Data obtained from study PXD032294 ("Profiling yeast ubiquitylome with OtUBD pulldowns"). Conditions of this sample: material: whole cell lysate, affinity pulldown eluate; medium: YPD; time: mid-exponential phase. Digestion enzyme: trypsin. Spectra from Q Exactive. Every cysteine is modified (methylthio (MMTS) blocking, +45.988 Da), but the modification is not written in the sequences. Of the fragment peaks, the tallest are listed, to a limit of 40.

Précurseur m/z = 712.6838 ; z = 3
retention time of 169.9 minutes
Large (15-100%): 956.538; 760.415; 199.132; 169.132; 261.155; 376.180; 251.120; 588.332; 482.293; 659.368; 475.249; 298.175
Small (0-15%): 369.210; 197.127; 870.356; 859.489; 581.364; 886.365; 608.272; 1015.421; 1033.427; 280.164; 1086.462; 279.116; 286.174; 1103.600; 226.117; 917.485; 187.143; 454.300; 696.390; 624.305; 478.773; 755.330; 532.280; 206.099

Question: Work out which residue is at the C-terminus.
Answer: K, that is, lysine.

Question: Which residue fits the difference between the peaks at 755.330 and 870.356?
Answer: The gap amounts to 115.026; the matching residue is aspartate (D) at residue mass 115.027.

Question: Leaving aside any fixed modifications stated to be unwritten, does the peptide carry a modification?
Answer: Nope.

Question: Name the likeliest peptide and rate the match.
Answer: MFTDLFDYFPVTALVDNK (secure)

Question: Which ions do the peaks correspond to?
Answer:
169.132,PV-CO internal
197.127,PV internal
251.120,a2
261.155,y2
279.116,b2
280.164,PVT-H2O internal
286.174,TAL internal
298.175,PVT internal
369.210,PVTA internal
376.180,y3
475.249,y4
478.773,y9 2+
482.293,PVTAL internal
581.364,PVTALV internal
588.332,y5
608.272,b5
659.368,y6
755.330,b6
760.415,y7
859.489,y8
870.356,b7
956.538,y9
1015.421,b8-H2O
1033.427,b8
1103.600,y10

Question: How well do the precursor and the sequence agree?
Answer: Theory gives m/z 712.6835; the error is then +0.5 ppm.